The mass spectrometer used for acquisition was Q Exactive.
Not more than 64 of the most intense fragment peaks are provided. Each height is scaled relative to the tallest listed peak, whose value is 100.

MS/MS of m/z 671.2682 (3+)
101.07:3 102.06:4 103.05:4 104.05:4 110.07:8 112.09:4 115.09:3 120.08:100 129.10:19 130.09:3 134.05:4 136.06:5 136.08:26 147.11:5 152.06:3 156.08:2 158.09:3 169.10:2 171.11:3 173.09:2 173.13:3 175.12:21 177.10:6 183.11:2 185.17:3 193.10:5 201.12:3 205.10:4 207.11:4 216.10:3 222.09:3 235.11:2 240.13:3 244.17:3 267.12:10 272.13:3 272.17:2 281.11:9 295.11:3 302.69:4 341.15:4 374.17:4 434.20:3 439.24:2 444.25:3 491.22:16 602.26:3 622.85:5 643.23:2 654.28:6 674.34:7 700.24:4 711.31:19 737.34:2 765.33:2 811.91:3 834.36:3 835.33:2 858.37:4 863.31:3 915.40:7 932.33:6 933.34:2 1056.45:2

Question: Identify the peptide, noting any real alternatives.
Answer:
1) RDS[+79.9663]GFGYSFGFGYGGSDR, 0.99

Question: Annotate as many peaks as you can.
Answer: 175.12 y1 | 434.20 y4 | 491.22 y5 | 654.28 y6 | 711.31 y7 | 858.37 y8 | 915.40 y9 | 272.13 b2 | 643.23 b5 | 700.24 b6 | 863.31 b7 | 158.09 y1-17 | 341.15 b3-98 | 602.26 b6-98 | 765.33 b7-98 | 932.33 b8-18 | 1056.45 b10-98 | 177.10 int GF-28 | 205.10 int GF | 207.11 int SF-28 | 235.11 int SF | 112.09 imm(R-17) | 120.08 imm(F) | 136.08 imm(Y) | 933.34 b8-18+i